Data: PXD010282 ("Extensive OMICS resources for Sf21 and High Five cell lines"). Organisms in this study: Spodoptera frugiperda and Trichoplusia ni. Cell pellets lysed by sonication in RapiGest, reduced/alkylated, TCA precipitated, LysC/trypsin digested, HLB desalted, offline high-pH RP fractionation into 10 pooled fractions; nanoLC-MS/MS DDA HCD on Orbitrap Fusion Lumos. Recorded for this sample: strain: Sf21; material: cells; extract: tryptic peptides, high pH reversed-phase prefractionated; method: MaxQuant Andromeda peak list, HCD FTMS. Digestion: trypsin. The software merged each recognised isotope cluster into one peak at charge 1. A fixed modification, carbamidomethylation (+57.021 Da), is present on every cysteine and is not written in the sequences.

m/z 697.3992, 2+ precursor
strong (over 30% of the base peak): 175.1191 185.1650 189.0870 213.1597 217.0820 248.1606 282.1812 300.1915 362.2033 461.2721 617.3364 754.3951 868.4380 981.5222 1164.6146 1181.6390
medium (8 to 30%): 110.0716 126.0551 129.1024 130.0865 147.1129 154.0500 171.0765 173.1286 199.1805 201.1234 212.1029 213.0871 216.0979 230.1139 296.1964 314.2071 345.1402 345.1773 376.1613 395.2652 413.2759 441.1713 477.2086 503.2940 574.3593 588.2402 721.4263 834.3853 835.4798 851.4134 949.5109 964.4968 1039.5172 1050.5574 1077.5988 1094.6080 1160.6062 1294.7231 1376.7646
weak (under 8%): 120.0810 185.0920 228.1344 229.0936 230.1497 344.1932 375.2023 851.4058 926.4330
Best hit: VISLLNHNSAAVR
Est. probability: 99%
Molecular formula: C60H104N20O18
Monoisotopic mass: 1392.7837 Da
Share of listed intensity explained: 58%
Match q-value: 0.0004
Organism: Spodoptera frugiperda
Measured neutral mass: 1392.784 Da
Residues whose order the peaks leave open: S9-V12
Annotation:
175.1191  y1
503.2940  y5
617.3364  y6
754.3951  y7
868.4380  y8
981.5222  y9
1094.6080  y10
1181.6390  y11
1294.7231  y12
213.1597  b2
300.1915  b3
413.2759  b4
851.4134  y8-17
964.4968  y9-17
1164.6146  y11-17
282.1812  b3-18
395.2652  b4-18
185.1650  a2
173.1286  internal IS-28
201.1234  internal IS
212.1029  internal SAA-18
228.1344  internal LN
230.1139  internal SAA
296.1964  internal ISL-18
314.2071  internal ISL
110.0716  imm H